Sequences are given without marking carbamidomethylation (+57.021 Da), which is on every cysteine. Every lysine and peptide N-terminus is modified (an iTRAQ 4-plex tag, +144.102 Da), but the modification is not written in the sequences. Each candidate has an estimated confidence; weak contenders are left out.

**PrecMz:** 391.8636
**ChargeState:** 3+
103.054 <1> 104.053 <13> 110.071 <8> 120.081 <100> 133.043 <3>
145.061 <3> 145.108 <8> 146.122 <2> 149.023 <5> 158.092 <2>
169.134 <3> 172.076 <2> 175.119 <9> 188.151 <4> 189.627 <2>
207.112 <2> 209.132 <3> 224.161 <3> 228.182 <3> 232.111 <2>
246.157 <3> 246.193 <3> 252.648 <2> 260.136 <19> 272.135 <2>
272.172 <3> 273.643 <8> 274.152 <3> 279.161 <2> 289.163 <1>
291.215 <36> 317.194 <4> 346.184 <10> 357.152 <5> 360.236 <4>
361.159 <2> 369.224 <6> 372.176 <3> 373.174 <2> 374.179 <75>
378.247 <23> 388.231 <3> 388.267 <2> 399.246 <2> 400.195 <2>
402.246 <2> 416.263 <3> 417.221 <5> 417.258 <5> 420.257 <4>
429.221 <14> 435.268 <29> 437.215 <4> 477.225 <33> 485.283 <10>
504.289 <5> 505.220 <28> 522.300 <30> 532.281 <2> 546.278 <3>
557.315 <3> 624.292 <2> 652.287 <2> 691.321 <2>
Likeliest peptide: DNMFSGSK
Match confidence: 99%
Molecular formula: C44[13C]6H80N12[15N]2O16S
Monoisotopic mass: 1172.5739 Da
Share of listed intensity explained: 74%
Backbone bonds with an ion: 7 of 7
What each peak is:
mz,ion
104.053,imm(M)
120.081,imm(F)
145.061,internal-SG
145.108,intact tag
189.627,y2++
209.132,y3-H2O++
252.648,y4-H2O++
260.136,b1+
291.215,y1+
346.184,a2+
357.152,b2-NH3+
360.236,y2-H2O+
374.179,b2+
378.247,y2+
417.258,y3-H2O+
435.268,y3+
477.225,a3+
504.289,y4-H2O+
505.220,b3+
522.300,y4+
624.292,a4+
652.287,b4+

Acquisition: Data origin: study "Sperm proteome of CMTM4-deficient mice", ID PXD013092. The analysed material came from Mus musculus. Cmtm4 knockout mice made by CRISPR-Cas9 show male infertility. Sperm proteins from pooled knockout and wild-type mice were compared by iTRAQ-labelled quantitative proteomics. Sample conditions: material: sperm; itraq mix: Cmtm4 knockout and wild type. Protease: trypsin. Measurements were performed with Q Exactive as the instrument.